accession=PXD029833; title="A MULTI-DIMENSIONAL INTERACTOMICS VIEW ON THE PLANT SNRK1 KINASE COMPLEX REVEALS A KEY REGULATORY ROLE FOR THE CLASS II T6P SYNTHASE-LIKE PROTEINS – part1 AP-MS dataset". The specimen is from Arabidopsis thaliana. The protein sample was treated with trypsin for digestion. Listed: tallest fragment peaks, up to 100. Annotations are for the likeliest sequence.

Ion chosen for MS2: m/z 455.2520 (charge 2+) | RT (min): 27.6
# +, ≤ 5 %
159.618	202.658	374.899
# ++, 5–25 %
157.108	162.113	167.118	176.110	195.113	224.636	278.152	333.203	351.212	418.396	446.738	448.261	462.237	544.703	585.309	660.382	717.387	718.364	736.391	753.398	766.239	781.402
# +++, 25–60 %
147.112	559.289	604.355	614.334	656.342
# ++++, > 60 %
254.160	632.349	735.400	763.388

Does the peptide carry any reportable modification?
The answer is no.

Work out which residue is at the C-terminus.
Lysine [K].

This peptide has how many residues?
Length: 8 residues.

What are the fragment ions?
- y1+ +K, 147.112
- y2+ +M, 278.152
- y4+ +PS, 462.237
- y5+ +P, 559.289
- y6+ +P, 656.342
- y7+ +P, 753.398
- b2+ +RP, 254.160
- b3+ +P, 351.212
- b4+ +P, 448.261
- b4++, 224.636
- b6+ +PS, 632.349
- b7+ +M, 763.388
- b3-H2O+, 333.203
- b6-H2O+, 614.334
- a6+, 604.355
- precursor-NH3++, 446.738
- PP-CO internal, 167.118
- PP internal, 195.113

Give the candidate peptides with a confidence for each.
RPPPPSMK
Confidence: 0.99